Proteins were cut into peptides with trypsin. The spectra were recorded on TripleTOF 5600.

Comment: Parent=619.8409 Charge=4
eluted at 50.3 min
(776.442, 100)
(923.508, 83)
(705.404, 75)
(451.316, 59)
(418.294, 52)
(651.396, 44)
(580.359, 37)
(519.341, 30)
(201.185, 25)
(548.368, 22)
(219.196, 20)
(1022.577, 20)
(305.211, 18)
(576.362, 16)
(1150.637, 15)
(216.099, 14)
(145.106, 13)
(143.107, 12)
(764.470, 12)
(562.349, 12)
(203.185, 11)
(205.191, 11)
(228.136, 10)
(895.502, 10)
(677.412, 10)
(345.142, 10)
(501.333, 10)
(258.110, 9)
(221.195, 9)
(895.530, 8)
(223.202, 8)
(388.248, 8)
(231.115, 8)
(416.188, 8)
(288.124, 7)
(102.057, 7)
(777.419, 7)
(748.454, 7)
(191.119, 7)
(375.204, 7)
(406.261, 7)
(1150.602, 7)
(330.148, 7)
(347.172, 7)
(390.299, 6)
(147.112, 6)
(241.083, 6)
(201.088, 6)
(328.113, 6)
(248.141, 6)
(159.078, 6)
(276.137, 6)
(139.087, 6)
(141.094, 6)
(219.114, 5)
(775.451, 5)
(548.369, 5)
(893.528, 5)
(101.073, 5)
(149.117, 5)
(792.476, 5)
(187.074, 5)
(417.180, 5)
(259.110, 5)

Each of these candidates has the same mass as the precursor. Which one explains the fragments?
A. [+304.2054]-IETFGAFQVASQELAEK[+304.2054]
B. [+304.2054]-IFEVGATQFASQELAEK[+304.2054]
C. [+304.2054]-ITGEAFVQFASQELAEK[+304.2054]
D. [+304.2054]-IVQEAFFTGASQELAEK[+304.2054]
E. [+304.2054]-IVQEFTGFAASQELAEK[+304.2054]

Select C ([+304.2054]-ITGEAFVQFASQELAEK[+304.2054]). b and y ions matched in the spectrum: 8 for A, 8 for B, 14 for C, 6 for D and 7 for E.

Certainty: 0.99
Marked peaks: 305.21: tag ion | 345.14: int(SQE) | 347.17: int(QFA) | 375.20: int(FVQ) | 390.30: a1 | 418.29: b1 | 451.32: y1 | 501.33: b2-H2O | 519.34: b2 | 548.37: a3 | 562.35: y2-H2O | 576.36: b3 | 580.36: y2 | 651.40: y3 | 677.41: a4 | 705.40: b4 | 764.47: y4 | 776.44: b5 | 777.42: y11(2+) | 893.53: y5 | 923.51: b6 | 1022.58: b7 | 1150.64: b8